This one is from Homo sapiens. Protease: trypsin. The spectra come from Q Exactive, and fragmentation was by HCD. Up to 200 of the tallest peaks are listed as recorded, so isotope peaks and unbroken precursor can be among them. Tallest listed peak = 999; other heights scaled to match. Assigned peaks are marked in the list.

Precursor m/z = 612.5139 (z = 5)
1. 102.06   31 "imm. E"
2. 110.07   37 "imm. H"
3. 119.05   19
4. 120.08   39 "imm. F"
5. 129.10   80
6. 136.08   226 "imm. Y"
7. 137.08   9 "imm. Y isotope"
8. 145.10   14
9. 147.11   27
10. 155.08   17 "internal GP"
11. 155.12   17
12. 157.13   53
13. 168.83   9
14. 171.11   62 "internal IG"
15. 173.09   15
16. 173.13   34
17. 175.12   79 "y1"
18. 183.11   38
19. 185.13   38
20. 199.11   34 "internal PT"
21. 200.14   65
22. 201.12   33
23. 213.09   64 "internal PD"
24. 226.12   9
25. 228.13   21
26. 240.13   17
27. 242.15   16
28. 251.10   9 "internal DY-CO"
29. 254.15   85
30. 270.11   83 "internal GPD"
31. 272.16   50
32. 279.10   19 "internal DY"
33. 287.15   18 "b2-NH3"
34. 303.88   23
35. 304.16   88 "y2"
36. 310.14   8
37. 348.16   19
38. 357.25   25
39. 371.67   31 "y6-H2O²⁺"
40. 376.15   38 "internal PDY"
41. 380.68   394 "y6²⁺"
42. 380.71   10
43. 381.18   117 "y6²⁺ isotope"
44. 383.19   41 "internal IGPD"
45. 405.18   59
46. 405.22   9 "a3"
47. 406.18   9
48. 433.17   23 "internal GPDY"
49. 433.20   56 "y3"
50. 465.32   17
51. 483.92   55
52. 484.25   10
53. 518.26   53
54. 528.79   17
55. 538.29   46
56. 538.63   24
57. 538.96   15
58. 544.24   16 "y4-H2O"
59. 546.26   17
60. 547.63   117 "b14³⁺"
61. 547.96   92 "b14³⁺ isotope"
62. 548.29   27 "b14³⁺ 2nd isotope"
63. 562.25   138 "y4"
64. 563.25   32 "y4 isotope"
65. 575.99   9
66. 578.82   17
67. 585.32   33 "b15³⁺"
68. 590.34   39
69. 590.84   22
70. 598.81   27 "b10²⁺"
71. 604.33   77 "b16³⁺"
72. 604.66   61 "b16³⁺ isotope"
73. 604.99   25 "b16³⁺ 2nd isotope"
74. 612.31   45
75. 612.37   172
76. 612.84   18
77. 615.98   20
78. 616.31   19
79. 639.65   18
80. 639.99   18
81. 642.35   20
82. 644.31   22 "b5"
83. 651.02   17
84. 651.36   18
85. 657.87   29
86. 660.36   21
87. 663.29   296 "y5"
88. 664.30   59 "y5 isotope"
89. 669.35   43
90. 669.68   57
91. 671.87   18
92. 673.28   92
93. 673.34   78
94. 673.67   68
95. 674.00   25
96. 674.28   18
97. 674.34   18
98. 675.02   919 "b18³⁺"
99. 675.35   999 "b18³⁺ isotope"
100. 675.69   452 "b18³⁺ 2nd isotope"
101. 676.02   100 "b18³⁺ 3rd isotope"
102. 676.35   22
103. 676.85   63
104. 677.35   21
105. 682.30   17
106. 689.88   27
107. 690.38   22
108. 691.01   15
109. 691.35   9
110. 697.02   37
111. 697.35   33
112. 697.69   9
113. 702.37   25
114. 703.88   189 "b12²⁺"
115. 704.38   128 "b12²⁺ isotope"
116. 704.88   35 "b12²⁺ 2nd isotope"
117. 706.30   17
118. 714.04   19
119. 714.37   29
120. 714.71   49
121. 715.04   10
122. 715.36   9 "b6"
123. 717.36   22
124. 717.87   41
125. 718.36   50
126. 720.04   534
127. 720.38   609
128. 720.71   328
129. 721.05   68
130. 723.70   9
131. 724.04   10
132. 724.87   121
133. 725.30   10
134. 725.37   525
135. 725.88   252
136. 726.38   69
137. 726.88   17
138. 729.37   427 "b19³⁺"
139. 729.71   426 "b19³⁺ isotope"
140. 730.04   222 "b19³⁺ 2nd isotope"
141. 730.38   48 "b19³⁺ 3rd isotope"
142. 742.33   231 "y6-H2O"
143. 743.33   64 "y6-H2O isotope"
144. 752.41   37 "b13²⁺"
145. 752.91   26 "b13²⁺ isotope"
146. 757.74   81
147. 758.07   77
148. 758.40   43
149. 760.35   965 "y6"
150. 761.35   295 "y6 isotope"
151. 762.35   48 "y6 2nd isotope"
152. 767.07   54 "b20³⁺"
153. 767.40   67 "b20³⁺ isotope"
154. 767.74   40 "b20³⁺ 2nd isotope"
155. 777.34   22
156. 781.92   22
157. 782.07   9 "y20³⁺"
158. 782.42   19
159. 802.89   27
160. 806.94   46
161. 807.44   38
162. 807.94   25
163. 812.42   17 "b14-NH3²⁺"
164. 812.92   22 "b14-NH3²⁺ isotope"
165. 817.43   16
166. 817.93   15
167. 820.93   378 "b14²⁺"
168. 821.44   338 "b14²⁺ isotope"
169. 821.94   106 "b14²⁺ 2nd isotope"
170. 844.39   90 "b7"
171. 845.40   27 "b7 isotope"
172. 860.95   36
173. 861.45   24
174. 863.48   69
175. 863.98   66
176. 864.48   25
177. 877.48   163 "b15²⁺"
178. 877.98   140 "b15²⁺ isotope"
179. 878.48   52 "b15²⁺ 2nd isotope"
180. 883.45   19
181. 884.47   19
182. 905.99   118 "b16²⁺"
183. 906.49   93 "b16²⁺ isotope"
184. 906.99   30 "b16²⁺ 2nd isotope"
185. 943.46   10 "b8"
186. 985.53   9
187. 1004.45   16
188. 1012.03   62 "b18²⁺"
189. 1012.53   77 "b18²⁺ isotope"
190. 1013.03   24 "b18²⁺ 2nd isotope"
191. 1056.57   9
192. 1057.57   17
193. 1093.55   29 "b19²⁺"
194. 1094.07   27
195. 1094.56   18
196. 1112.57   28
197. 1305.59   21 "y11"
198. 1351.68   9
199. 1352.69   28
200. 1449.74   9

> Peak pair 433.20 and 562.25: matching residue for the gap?
It works out to 129.05, which fits glutamate (E) (residue mass 129.04).

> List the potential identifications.
FREPNAEVPRPIPHIGPDYIPTEEER (confidence 99%)

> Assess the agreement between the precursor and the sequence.
Theory gives m/z 612.5134; the error is then +0.7 ppm.